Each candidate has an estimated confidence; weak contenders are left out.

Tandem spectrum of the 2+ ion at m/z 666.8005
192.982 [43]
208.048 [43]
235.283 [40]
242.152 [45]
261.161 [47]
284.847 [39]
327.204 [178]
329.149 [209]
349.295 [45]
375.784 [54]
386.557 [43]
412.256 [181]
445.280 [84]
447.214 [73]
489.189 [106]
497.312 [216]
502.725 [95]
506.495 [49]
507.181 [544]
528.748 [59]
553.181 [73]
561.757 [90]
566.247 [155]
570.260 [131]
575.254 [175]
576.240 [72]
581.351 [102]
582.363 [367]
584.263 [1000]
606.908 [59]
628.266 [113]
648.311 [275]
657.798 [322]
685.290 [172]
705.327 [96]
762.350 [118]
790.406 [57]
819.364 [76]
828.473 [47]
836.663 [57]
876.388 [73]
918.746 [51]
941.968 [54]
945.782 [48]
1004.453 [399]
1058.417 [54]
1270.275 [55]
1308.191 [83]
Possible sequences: {"RSSGPYGGGGQYF": "99%"}
Calculated mass: 1331.5895 Da | Error: -2.3 ppm | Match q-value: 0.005 | Measured neutral mass: 1331.586 Da
Annotation: 584.26 (b12(2+)), 1004.45 (b11), 657.80 (prec-H2O(2+)), 648.31 (b6), 329.15 (y2), 575.25 (b12-H2O(2+)), 685.29 (y7), 762.35 (b8), 628.27 (y6), 705.33 (b7), 502.73 (b11(2+)), 819.36 (b9), 876.39 (b10)

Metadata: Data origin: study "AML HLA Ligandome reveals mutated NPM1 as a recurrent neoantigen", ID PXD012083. The biological source of the sample is Homo sapiens. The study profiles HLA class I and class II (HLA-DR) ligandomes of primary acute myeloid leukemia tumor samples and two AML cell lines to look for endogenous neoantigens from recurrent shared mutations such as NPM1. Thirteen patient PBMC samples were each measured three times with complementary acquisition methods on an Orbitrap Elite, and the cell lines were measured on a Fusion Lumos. Experimental condition: material: peripheral blood mononuclear cells; clinical group: acute myeloid leukemia; extract: HLA-bound peptides (immunoprecipitation). Note that the peptides were measured with no protease digestion. The technique used to fragment the peptides was CID.